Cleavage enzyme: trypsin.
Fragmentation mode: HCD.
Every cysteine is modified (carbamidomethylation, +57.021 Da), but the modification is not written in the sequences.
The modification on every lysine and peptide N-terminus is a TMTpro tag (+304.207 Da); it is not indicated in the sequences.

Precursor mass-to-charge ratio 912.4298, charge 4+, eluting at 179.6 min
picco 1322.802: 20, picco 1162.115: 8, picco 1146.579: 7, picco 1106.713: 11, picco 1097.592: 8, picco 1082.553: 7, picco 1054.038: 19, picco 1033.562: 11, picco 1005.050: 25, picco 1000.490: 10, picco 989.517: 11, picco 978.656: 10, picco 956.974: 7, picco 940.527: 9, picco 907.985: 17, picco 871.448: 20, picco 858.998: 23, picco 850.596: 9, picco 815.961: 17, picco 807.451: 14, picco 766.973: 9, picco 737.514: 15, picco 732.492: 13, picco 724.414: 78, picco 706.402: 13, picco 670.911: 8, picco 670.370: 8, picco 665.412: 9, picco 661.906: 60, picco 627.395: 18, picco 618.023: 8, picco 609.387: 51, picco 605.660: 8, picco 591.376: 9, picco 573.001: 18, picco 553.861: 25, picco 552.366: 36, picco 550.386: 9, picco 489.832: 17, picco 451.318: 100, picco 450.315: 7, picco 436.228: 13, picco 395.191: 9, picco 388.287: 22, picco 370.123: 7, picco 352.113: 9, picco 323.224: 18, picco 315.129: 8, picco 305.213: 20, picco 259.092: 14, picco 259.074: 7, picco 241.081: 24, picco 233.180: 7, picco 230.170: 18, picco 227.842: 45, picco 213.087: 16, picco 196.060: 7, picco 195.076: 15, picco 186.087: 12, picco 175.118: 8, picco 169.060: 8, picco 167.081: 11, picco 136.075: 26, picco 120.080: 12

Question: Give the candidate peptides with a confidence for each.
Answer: {"KLQQFS(ph)PLS(ph)DYEGQEEEM(ox)NGTK": "90%"}

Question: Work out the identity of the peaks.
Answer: {"120.080": "imm F", "136.075": "imm Y", "186.087": "GQ internal", "241.081": "EE-H2O internal", "259.092": "EE internal", "305.213": "intact tag", "315.129": "EGQ internal", "451.318": "y1+", "489.832": "b3++", "552.366": "y2+", "553.861": "b4++", "591.376": "y3-H2O+", "609.387": "y3+", "627.395": "b5++", "661.906": "b6-H3PO4++", "706.402": "y4-NH3+", "737.514": "b1+", "766.973": "b8-H3PO4++", "807.451": "b8-NH3++", "815.961": "b8++", "850.596": "b2+", "907.985": "b10-H3PO4++", "956.974": "b10++", "978.656": "b3+", "989.517": "b11-H3PO4++", "1054.038": "b12-H3PO4++", "1082.553": "b13-H3PO4++", "1106.713": "b4+", "1146.579": "b14-H3PO4++", "1322.802": "b6-H3PO4+"}

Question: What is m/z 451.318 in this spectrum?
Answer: The annotation at m/z 451.318 is y1+, which stands for the last residue (K), charge 1+.

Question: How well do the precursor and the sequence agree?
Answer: The calculated m/z comes out at 912.4356, for an error of -6.3 ppm.

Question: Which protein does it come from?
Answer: Protein TASOR (TASOR, Q9UK61), residues 628 to 649.

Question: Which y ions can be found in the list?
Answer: y1, y2 and y3.